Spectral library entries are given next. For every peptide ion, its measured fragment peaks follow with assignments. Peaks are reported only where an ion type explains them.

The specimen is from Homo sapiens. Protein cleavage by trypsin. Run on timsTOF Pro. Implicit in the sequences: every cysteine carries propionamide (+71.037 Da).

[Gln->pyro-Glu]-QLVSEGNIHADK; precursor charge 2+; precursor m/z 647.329
-----
(296.201 10) a3
(324.197 15) b3
(333.177 13) y3
(365.195 10) int(NIH)
(393.215 17) b4-H2O
(411.222 24) b4
(442.211 8) y8^2+
(470.239 57) y4
(485.735 47) y9^2+
(522.264 13) b5-H2O
(526.264 13) y10-H2O^2+
(535.271 8) y10^2+
(540.271 19) b5
(565.302 7) y5-H2O
(583.315 9) y5
(638.331 18) p-H2O^2+
(638.813 24) p-NH3^2+
(697.357 9) y6
(754.383 100) y7
(824.422 11) b8
(883.425 25) y8
(961.465 9) b9
(970.454 76) y9
(1032.498 10) b10
(1069.529 15) y10
-----
Estimated confidence: confident